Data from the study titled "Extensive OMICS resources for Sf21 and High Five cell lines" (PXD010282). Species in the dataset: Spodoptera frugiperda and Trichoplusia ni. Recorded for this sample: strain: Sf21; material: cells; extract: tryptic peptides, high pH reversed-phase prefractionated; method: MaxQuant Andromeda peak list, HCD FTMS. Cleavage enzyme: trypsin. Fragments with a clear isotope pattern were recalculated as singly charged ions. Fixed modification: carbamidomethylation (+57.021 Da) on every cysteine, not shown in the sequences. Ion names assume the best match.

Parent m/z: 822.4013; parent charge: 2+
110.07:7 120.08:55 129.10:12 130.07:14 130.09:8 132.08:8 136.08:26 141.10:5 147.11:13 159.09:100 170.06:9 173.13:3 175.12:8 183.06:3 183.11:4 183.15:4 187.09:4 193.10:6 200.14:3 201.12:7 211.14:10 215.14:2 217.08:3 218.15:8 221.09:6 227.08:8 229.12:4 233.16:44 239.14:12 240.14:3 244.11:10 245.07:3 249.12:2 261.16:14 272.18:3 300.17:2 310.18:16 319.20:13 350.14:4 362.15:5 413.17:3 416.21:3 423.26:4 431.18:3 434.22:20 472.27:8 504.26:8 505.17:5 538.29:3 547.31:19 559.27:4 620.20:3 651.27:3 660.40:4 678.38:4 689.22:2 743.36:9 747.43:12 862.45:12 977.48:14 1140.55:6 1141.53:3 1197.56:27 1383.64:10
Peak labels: y1 (147.11); y2 (218.15); y3 (319.20); y4 (434.22); y5 (547.31); y6 (660.40); y7 (747.43); y8 (862.45); y9 (977.48); y10 (1140.55); y11 (1197.56); y12 (1383.64); b2 (261.16); b4 (504.26); y1-H2O (129.10); y1-NH3 (130.09); y2-H2O (200.14); y2-NH3 (201.12); y4-H2O (416.21); a2 (233.16); int. GY-CO (193.10); int. DT (217.08); int. GY (221.09); int. ID (229.12); int. WG (244.11); int. LW-CO (272.18); int. LW (300.17); int. DDSI (431.18); imm. F (120.08); imm. Y (136.08); imm. W (159.09)
Best candidate: FLWGYDDSIIDTAK
Match confidence: 99%
Mods: none
Chemical formula: C77H110N16O24
Calculated mass: 1642.7879 Da
Precursor error: +0.1 ppm
Share of listed intensity explained: 72%
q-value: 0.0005